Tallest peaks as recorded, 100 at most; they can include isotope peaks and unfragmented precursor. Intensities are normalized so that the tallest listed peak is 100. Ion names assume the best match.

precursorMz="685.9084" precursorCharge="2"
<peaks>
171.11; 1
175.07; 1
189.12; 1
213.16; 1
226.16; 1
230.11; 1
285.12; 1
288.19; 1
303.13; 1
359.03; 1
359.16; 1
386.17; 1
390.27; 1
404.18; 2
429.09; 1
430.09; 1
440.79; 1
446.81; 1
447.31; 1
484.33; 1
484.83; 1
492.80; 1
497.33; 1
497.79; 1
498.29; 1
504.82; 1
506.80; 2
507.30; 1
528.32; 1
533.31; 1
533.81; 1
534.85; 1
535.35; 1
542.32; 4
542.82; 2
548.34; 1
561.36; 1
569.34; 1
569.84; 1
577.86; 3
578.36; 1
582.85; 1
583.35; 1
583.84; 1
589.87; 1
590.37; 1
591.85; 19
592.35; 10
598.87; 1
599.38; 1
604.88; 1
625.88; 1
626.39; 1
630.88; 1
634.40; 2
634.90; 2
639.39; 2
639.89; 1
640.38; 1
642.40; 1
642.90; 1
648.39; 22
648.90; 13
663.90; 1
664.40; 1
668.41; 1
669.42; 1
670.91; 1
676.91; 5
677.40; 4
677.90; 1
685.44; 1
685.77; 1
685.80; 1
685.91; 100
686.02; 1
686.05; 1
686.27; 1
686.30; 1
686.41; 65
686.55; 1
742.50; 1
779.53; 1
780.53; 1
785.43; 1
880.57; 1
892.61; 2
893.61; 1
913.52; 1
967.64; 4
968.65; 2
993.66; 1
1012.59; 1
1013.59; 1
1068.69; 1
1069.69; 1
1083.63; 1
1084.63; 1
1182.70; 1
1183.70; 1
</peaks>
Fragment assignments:
171.11	y2-H2O
175.07	b2
189.12	y2
213.16	VL internal
226.16	PK internal
230.11	QT internal
285.12	b3-H2O
288.19	y3
303.13	b3
386.17	b4-H2O
404.18	b4
484.33	y9 2+
484.83	y9 2+ isotope
497.79	b9-H2O 2+
498.29	b9-H2O 2+ isotope
506.80	b9 2+
507.30	b9 2+ isotope
533.31	b10-H2O 2+
533.81	b10-H2O 2+ isotope
534.85	y10 2+
535.35	y10 2+ isotope
542.32	b10 2+
542.82	b10 2+ isotope
582.85	b11-H2O 2+
583.35	b11-H2O 2+ isotope
589.87	y11-H2O 2+
590.37	y11-NH3 2+
591.85	b11 2+
592.35	b11 2+ isotope
598.87	y11 2+
599.38	y11 2+ isotope
639.39	b12-H2O 2+
639.89	b12-H2O 2+ isotope
642.40	y12 2+
642.90	y12 2+ isotope
648.39	b12 2+
648.90	b12 2+ isotope
676.91	p-H2O 2+
677.40	p-H2O 2+ isotope
685.91	p 2+
742.50	y7
785.43	b7
913.52	b8
967.64	y9
968.65	y9 isotope
1012.59	b9
1013.59	b9 isotope
1068.69	y10
1069.69	y10 isotope
1083.63	b10
1084.63	b10 isotope
1182.70	b11
1183.70	b11 isotope
Putative peptide: SSQTPKRKVAVLG [confident, 99%]
Molecular formula: C59H107N19O18; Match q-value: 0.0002; Source protein: Malate dehydrogenase (LOC112280991, A0A2K1KPB8); Protein's organism: Physcomitrium patens; Residues the ladder does not order: P5-K6

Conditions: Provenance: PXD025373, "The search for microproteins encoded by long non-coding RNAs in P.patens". Organism(s): Physcomitrium patens. The analysis was done without digesting the sample with a protease. Which instrument and fragmentation? Q Exactive HF and HCD.